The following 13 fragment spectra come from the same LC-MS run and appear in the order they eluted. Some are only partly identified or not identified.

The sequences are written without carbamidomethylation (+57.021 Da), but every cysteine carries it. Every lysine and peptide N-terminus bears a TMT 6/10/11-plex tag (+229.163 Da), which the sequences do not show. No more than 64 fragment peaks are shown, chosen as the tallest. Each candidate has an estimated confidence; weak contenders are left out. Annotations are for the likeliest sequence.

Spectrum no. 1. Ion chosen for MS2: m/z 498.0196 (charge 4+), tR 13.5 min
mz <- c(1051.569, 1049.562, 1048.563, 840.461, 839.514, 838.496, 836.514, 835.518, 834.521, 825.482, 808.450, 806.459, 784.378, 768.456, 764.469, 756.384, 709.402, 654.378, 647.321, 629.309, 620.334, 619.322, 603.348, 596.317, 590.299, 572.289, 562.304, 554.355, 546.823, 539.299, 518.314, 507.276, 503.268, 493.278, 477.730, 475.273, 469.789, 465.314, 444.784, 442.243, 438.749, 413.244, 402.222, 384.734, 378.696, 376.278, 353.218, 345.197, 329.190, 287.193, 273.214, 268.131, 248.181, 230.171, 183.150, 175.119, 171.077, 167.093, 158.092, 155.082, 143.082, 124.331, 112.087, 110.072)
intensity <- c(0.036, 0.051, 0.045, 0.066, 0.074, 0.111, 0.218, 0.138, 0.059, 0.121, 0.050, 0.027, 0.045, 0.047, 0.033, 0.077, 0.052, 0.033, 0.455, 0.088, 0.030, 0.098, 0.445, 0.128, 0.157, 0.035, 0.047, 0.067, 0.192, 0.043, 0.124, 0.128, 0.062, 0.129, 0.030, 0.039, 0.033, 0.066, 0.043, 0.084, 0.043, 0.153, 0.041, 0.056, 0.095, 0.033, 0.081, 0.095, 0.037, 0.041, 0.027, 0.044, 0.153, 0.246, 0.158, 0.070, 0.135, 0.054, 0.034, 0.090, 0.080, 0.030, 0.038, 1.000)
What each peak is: none
Proposed sequence: not identified

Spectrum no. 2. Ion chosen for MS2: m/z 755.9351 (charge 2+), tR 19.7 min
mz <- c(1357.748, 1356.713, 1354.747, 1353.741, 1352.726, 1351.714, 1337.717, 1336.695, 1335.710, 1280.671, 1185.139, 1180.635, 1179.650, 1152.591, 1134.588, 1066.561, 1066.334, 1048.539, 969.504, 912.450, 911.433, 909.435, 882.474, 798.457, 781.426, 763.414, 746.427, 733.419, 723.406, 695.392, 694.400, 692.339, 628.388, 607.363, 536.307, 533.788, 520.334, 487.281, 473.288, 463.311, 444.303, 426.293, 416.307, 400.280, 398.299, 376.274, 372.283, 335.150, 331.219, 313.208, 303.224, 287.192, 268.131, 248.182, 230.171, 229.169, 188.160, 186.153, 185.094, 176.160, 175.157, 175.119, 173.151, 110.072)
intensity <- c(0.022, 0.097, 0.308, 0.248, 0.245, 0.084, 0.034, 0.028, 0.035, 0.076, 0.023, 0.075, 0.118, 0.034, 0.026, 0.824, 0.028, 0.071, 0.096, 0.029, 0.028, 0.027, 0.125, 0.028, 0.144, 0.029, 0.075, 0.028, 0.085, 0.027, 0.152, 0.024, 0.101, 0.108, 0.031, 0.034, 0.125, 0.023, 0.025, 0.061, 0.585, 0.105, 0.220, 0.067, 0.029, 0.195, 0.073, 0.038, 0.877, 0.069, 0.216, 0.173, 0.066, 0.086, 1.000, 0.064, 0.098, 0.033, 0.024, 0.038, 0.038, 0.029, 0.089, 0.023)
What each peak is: none
Proposed sequence: no reliable match

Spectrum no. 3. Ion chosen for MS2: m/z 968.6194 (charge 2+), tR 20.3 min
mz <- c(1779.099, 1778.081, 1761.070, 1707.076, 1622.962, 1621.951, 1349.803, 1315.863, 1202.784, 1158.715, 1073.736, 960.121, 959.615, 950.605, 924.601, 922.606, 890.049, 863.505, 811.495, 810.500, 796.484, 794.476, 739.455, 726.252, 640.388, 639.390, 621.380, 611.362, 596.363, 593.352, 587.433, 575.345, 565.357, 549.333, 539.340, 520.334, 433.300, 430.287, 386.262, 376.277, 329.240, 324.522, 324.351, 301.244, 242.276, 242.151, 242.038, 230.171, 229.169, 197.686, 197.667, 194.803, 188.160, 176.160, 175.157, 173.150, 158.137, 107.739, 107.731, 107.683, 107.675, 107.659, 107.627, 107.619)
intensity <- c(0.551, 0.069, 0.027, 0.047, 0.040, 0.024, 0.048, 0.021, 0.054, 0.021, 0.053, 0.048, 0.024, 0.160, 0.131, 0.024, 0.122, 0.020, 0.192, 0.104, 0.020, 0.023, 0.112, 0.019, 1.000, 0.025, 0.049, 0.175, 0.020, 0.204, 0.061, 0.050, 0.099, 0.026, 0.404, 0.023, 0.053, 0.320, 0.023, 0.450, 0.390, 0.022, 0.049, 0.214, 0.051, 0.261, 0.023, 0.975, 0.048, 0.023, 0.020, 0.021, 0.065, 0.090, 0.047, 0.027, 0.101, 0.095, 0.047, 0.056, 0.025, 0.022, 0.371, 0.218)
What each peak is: 376.277 [y1] | 433.300 [y2] | 520.334 [y3] | 621.380 [y4] | 863.505 [y6] | 1349.803 [y8] | 587.433 [b1] | 1073.736 [b3] | 1202.784 [b4] | 1315.863 [b5] | 959.615 [p-H2O^2] | 960.121 [p-NH3^2] | 230.171 [whole tag]
Proposed sequence: KKEEITSGK (strong, 90%)
Mass error: +3.4 ppm

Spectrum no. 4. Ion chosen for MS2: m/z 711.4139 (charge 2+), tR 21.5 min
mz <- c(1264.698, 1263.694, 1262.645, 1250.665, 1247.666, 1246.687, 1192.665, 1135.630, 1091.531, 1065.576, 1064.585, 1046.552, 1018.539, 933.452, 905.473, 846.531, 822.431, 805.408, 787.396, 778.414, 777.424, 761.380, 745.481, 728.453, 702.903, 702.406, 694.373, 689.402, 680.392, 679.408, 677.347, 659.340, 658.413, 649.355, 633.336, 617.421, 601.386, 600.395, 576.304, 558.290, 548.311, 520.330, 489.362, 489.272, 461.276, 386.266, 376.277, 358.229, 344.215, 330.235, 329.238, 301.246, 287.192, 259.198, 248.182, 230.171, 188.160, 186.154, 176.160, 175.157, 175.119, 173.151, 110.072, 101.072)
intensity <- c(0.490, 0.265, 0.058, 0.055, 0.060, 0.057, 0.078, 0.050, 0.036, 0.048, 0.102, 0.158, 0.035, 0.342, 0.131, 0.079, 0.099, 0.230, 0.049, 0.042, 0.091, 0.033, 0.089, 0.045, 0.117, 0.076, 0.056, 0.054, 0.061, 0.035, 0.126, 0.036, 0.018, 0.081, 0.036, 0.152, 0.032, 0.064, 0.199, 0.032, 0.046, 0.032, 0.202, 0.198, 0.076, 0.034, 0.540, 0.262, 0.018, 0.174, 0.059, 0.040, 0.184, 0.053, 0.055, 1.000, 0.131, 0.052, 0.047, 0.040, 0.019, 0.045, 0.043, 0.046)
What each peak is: 376.277 [y1] | 489.362 [y2] | 617.421 [y3] | 745.481 [y4] | 846.531 [y5] | 1064.585 [y7] | 1135.630 [y8] | 287.192 [b1] | 358.229 [b2] | 489.272 [b3] | 576.304 [b4] | 677.347 [b5] | 805.408 [b6] | 933.452 [b7] | 1046.552 [b8] | 600.395 [y3-NH3] | 728.453 [y4-NH3] | 558.290 [b4-H2O] | 659.340 [b5-H2O] | 787.396 [b6-H2O] | 259.198 [a1] | 330.235 [a2] | 461.276 [a3] | 548.311 [a4] | 649.355 [a5] | 905.473 [a7] | 702.406 [p-H2O^2] | 702.903 [p-NH3^2] | 101.072 [immonium Q] | 230.171 [whole tag]
Proposed sequence: GAMSTQQIK (very strong, 99%)
Mass error: +1.3 ppm

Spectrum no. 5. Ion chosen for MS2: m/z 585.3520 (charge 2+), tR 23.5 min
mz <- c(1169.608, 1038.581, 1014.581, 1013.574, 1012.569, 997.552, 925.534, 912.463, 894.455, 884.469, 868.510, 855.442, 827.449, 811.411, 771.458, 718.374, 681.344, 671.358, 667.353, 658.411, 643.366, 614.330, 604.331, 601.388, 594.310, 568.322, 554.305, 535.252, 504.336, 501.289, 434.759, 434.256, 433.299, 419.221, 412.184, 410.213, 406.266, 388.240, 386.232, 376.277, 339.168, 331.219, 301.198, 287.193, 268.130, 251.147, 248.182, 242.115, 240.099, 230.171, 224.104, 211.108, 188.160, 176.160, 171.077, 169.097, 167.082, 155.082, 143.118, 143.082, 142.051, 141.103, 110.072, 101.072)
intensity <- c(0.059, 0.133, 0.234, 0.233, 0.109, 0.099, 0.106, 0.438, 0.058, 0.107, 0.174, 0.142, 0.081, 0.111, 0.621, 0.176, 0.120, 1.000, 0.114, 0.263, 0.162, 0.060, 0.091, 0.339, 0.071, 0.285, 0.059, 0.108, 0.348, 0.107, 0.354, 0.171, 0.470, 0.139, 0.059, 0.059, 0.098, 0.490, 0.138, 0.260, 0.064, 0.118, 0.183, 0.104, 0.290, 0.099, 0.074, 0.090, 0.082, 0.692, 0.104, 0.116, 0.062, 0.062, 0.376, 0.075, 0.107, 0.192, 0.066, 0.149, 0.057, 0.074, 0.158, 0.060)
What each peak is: 376.277 [y1] | 287.193 [b1] | 594.310 [b4] | 681.344 [b5] | 230.171 [whole tag]
Proposed sequence: GGSYSLK (weak, 45%); alternatively anything else (weak, 55%)

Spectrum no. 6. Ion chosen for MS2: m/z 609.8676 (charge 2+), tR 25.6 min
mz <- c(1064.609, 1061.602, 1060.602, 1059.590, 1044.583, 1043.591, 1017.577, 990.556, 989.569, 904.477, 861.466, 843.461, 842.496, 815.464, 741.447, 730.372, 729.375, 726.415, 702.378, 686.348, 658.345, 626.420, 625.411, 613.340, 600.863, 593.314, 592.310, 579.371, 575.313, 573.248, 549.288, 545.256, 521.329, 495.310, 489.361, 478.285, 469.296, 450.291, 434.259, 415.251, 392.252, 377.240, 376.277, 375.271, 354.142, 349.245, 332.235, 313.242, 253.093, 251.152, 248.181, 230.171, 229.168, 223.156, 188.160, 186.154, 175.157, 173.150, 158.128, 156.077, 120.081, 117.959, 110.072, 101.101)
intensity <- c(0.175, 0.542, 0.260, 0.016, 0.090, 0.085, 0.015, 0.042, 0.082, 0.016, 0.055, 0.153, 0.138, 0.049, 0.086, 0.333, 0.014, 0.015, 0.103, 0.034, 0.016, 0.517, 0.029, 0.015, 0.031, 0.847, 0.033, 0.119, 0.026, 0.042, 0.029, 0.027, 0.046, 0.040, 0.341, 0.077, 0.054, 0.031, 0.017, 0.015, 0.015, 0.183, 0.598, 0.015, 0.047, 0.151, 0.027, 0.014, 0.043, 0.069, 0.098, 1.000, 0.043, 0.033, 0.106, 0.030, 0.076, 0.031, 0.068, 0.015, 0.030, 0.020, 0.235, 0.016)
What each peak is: none
Proposed sequence: none found

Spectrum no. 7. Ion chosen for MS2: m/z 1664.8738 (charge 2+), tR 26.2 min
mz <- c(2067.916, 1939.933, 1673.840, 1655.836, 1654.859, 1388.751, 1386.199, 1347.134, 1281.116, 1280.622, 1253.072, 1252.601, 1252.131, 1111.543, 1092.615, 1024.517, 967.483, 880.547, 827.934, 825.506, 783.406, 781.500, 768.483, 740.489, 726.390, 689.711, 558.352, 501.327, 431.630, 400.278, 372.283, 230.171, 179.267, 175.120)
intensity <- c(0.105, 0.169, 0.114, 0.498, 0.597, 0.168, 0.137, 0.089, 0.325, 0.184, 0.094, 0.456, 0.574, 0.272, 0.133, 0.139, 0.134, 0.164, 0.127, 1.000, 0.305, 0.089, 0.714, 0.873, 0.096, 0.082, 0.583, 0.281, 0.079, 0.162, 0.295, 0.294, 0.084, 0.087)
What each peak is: none
Proposed sequence: unknown

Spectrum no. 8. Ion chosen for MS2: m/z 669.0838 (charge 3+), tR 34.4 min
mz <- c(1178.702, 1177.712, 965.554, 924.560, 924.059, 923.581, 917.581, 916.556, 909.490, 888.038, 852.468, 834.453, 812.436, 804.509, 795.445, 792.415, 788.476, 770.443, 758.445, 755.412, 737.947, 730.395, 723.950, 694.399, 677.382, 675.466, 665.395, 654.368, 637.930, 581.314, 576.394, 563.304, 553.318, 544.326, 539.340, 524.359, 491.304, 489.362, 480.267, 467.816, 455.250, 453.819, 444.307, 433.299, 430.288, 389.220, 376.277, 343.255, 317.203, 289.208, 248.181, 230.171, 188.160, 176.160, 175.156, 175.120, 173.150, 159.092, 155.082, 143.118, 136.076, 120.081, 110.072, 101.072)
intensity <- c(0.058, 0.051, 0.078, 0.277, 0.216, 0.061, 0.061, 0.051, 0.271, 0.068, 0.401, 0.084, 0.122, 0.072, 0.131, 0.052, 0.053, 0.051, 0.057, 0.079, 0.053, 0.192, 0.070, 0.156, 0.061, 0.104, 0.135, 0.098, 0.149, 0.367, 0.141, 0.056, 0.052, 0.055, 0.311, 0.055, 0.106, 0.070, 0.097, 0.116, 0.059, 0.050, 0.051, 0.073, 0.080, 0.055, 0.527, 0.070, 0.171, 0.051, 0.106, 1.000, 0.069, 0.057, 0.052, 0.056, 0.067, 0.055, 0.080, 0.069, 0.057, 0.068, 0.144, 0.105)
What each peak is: none
Proposed sequence: not identified
Several fragments fit a peptide of similar m/z: SYTITGLQPGTDYK, charge 3, m/z 668.04; its peaks: 376.277 [y1] | 480.267 [b2] | 539.340 [y2] | 581.314 [b3] | 654.368 [y3] | 694.399 [b4] | 755.412 [y4] | 795.445 [b5] | 812.436 [y5] | 852.468 [b6] | 909.490 [y6] | 965.554 [b7]

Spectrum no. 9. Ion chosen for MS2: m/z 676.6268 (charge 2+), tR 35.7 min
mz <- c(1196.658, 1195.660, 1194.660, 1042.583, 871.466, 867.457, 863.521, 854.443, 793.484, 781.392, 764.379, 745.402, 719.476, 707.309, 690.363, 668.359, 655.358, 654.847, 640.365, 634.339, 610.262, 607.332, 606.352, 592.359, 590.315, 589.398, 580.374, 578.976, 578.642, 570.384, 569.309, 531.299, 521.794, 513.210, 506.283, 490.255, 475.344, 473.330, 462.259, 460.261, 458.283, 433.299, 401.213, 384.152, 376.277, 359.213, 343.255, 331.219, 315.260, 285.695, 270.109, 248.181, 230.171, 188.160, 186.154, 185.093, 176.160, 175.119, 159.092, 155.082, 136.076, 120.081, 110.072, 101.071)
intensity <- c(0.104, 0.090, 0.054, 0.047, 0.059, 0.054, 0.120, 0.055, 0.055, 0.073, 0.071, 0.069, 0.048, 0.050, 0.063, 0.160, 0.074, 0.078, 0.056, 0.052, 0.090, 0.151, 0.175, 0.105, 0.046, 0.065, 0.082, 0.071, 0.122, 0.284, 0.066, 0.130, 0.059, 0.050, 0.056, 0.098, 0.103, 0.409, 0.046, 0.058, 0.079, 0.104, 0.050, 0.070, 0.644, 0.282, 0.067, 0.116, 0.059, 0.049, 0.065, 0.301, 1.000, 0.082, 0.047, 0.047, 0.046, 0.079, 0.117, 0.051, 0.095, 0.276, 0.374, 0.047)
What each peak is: none
Proposed sequence: no confident match

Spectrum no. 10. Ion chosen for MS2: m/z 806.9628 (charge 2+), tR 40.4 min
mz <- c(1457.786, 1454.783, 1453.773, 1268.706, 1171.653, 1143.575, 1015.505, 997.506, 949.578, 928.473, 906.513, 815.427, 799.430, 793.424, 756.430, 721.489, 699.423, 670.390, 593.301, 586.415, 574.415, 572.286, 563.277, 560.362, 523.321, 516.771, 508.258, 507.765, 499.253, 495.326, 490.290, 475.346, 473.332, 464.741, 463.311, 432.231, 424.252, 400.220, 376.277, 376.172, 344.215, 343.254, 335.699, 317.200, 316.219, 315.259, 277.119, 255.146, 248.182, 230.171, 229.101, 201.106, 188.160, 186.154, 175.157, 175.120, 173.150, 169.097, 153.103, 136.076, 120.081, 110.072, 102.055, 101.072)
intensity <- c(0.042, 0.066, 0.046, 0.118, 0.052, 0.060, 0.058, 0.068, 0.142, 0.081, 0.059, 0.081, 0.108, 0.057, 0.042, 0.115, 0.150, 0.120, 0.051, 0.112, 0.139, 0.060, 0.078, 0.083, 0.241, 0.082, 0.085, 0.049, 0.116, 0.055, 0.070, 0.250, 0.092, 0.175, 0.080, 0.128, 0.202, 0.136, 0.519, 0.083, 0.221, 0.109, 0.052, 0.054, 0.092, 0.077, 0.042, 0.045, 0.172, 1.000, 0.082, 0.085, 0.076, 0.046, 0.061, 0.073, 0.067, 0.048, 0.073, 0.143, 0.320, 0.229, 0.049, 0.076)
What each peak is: none
Proposed sequence: no confident match

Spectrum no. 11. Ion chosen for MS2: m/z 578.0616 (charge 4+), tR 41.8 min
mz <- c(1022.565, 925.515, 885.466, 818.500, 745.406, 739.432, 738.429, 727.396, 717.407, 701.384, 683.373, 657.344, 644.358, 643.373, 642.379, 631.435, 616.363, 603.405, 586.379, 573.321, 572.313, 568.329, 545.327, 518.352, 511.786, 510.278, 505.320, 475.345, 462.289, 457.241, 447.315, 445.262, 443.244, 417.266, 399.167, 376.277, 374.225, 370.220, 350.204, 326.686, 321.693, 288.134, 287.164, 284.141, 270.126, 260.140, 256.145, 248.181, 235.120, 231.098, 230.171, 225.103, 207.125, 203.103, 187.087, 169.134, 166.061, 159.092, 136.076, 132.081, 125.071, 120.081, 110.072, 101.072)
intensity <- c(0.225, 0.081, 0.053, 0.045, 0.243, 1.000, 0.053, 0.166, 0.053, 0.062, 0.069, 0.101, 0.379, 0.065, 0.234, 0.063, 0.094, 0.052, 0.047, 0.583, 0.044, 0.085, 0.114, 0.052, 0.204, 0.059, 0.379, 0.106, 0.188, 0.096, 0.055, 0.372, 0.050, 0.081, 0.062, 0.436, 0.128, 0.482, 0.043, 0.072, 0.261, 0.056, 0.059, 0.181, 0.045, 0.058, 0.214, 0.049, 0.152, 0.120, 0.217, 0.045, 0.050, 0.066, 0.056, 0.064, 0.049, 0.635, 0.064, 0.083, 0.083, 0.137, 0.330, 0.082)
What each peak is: none
Proposed sequence: unknown

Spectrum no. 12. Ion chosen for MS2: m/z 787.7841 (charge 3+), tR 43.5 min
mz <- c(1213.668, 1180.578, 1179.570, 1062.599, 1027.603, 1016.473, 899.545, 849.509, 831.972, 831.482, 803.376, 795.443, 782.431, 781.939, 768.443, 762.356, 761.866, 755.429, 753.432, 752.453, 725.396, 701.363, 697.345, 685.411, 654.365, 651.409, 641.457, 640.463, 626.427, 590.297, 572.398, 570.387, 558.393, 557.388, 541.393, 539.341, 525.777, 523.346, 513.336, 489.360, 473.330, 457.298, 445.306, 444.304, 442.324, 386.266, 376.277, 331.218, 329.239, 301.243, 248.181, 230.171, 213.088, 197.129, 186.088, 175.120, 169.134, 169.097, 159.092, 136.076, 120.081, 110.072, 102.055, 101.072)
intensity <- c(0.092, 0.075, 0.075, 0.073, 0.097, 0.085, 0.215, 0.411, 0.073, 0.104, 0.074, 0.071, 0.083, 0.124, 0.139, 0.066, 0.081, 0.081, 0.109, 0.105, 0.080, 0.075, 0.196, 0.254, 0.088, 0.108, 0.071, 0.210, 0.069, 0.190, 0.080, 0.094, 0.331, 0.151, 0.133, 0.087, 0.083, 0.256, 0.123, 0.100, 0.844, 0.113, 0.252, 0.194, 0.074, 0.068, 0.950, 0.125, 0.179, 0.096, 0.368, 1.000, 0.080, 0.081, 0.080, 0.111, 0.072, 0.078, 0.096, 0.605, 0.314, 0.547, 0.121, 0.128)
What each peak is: none
Proposed sequence: none found

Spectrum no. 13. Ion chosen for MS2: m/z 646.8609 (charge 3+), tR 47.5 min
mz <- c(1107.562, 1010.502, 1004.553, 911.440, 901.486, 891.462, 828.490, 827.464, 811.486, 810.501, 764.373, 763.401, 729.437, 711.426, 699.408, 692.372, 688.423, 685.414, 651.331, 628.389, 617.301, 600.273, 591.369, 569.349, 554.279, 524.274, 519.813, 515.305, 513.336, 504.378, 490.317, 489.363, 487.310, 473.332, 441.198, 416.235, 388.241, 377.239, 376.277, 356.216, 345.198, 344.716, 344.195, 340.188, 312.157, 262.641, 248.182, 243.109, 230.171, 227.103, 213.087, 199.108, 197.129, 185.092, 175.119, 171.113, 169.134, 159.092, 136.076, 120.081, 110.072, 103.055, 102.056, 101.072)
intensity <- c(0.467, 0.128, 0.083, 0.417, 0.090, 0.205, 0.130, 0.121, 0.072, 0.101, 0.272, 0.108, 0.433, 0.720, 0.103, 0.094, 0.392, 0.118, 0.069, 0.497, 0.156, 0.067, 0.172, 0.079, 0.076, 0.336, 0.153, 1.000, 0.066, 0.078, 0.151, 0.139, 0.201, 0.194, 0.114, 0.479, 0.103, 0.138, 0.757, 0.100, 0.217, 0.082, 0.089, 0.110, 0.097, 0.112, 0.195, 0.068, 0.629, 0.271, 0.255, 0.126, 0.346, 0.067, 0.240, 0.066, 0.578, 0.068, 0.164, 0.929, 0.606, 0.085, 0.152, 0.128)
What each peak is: none
Proposed sequence: none found
Several fragments fit a peptide of similar m/z: DAVITVPVFFNQAER, charge 3, m/z 645.69; its peaks: 175.119 [y1] | 416.235 [b2] | 515.305 [b3] | 617.301 [y5] | 628.389 [b4] | 729.437 [b5] | 764.373 [y6] | 911.440 [y7] | 1010.502 [y8] | 1107.562 [y9]

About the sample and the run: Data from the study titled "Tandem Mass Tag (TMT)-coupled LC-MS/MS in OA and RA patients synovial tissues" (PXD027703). Taxon: Homo sapiens. The peptides result from digestion with trypsin. Instrument: Q Exactive, HCD.